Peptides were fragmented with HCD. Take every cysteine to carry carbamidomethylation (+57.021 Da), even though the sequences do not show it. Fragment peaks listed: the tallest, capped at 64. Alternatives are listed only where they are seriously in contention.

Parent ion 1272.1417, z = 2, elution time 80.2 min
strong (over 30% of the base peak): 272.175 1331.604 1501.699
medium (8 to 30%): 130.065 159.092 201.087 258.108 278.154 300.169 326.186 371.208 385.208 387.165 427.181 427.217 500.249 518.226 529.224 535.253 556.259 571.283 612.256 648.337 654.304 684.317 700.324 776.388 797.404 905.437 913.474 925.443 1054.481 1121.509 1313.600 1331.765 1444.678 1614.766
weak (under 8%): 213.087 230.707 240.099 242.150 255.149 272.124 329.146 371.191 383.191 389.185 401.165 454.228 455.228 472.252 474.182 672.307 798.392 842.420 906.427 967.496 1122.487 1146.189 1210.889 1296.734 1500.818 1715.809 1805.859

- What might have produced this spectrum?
  WLAEAEQTLGLPITDEQIQEMK
Chance of being right: 0.99

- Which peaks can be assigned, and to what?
  278.154 y2, 535.253 y4, 648.337 y5, 776.388 y6, 905.437 y7, 1121.509 y9, 300.169 b2, 371.208 b3, 500.249 b4, 571.283 b5, 700.324 b6, 389.185 y3-H2O, 518.226 y4-NH3, 913.474 y16-H2O(2+), 272.175 a2, 472.252 a4, 272.124 int. AEA, 329.146 int. AEQ, 371.191 int. EQI, 385.208 int. LAEA, 401.165 int. AEAE, 427.217 int. PITD, 474.182 int. TDEQ, 556.259 int. PITDE, 684.317 int. PITDEQ, 159.092 Imm-W

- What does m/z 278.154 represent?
  The ion y2 accounts for m/z 278.154: the last 2 residues (MK), charge 1+.

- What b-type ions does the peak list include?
  b2, b3, b4, b5 and b6.